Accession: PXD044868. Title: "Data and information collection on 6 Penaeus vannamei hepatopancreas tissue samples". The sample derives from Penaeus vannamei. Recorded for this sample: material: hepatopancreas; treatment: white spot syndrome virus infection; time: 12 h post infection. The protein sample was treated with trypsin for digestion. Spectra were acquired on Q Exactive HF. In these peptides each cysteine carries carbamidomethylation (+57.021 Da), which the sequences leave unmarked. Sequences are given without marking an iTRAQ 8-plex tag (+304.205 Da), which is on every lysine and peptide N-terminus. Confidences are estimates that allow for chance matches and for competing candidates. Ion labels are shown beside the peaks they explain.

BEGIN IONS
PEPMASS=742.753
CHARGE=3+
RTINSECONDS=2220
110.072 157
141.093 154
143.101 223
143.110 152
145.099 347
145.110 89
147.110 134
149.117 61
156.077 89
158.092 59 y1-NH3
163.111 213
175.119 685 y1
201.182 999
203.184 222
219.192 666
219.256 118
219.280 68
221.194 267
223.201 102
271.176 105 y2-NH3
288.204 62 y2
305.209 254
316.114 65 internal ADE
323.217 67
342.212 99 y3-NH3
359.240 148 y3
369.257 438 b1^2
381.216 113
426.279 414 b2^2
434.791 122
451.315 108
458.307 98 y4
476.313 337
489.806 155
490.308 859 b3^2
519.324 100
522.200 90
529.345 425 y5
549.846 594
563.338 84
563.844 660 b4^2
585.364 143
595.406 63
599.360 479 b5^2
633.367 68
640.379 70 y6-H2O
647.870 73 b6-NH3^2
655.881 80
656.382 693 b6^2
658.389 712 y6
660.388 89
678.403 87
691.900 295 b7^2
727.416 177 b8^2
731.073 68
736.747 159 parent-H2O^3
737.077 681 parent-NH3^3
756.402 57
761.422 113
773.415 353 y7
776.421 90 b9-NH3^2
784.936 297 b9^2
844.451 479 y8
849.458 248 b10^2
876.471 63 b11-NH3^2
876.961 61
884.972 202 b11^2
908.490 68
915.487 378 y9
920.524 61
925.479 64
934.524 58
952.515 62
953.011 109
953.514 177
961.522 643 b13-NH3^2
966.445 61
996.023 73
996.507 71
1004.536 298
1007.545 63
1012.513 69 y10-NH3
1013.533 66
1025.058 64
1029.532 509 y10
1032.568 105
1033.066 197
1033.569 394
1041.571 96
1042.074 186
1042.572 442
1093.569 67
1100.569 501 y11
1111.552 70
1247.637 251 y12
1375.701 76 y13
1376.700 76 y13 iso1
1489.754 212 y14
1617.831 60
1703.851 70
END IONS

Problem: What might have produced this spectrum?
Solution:
1. KNQFANAADEAVAIR 0.99